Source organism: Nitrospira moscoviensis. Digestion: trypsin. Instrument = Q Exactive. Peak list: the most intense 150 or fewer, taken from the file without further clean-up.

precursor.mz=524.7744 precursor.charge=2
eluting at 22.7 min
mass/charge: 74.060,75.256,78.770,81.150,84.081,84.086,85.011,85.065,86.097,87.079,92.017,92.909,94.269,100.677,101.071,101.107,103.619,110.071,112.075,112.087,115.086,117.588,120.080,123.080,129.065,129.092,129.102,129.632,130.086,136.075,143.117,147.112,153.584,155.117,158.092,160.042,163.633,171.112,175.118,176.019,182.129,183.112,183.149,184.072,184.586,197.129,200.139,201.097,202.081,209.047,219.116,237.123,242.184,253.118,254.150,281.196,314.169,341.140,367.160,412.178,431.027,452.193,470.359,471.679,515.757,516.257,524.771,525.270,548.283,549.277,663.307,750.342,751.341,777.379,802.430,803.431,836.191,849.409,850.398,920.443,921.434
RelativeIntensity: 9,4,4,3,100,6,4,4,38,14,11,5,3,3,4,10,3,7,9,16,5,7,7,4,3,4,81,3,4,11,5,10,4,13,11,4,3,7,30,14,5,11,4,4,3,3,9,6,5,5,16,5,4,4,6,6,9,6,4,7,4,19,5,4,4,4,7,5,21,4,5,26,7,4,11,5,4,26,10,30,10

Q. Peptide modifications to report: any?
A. No reportable modification.

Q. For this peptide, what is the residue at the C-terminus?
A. Arginine [R].

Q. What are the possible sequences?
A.
- KAVSDLMER [firm, 99%]

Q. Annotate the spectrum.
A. imm(K-NH3) at 84.081 | imm(L/I) at 86.097 | a1 at 101.107 | imm(R-NH3) at 112.087 | y1-NH3 at 158.092 | y1 at 175.118 | b2-H2O at 182.129 | b2-NH3 at 183.112 | b2 at 200.139 | b3-H2O at 281.196 | y6-NH3 2+ at 367.160 | precursor-NH3 2+ at 516.257 | precursor 2+ at 524.771 | precursor 2+ isotope at 525.270 | y4 at 548.283 | y5 at 663.307 | y6 at 750.342 | y6 isotope at 751.341 | y7 at 849.409 | y8 at 920.443

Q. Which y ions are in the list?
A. y1, y4, y5, y6, y7 and y8.

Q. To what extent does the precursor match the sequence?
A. -3.8 ppm, based on a calculated m/z of 524.7764.